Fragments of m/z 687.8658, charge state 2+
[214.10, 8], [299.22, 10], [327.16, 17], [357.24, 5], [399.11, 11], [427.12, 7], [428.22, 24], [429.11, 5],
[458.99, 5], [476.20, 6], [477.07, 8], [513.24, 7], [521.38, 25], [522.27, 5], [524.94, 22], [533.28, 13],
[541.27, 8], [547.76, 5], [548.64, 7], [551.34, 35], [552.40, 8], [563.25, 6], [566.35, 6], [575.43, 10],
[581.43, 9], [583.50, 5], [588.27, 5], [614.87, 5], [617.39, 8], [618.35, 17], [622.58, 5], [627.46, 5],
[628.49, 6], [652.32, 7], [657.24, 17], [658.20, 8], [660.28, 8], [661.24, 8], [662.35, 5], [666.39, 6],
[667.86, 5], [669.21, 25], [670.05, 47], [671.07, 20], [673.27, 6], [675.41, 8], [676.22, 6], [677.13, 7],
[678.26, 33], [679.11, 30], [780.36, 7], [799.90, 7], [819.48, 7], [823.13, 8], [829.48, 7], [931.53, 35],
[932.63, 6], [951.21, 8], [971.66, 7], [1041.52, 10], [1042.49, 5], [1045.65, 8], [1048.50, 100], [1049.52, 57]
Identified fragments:
  1048.50 y10
  1049.52 y10 13C
  678.26 y6
  524.94 y10++
  327.16 b4
  299.22 a4
  581.43 y11++
  660.28 y6-H2O
  214.10 b3
  652.32 y13++
Sequences that fit:
#1 AAALPADSVTFSPK 0.90
Modified residues: none
Formula: C62H99N15O20
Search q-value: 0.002
Neutral mass: 1373.717 Da
Residues whose order the peaks leave open: P5-S8, V9-K14

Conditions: Origin (species): Chlamydomonas reinhardtii. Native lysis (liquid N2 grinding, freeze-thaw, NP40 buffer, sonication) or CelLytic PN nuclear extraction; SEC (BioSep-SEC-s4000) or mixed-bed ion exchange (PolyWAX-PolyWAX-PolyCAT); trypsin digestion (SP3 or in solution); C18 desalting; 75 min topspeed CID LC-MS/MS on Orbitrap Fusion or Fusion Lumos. The sample: run type: fraction series; strain: UTEX 2337 (cell wall-less); material: whole cells; extract: nuclear extract (CelLytic PN kit); method: size exclusion fractionation (BioSep-SEC-s4000), Orbitrap Fusion; fraction: 14. Cleaved with trypsin. Low-resolution MS/MS; allow 0.5 m/z on fragment masses.